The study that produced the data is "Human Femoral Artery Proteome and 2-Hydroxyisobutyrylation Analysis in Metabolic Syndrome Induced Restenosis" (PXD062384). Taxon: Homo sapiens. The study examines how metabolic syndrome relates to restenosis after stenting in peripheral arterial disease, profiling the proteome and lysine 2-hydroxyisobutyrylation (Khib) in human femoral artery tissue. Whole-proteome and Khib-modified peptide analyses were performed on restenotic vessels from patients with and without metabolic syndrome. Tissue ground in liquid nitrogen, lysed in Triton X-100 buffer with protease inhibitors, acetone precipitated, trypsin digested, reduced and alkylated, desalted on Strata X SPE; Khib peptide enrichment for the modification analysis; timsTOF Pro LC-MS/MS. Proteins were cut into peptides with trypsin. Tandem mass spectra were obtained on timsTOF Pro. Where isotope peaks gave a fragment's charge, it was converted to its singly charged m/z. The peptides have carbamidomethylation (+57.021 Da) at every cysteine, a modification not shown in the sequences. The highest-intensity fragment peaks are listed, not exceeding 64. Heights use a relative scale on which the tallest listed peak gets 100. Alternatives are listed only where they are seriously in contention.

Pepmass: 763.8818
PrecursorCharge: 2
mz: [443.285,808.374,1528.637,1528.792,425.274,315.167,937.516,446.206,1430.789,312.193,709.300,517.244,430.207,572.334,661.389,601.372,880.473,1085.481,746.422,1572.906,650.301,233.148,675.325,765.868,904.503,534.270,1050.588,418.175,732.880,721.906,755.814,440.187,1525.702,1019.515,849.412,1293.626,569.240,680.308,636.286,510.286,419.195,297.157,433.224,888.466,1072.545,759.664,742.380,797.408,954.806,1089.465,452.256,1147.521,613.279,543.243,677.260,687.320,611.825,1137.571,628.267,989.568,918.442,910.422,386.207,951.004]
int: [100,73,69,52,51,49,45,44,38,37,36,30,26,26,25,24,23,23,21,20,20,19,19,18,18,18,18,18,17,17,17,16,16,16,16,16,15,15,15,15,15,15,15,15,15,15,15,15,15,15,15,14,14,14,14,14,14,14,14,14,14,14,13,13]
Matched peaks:
233.148,y2
443.285,y4
572.334,y5
315.167,b3
446.206,b4
517.244,b5
808.374,b7
425.274,y4-H2O
297.157,b3-H2O
628.267,b6-NH3
312.193,PLT internal
418.175,SQMA internal
Hits:
  VSQMAQYFEPLTL 0.99
Formula: C70H107N15O21S | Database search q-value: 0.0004 | Protein: Talin-1 (TLN1, Q9Y490) | Precursor neutral mass: 1525.749 Da | Order not fixed by the main ion series: V1-Q3, Q6-Y7, P10-L11, T12-L13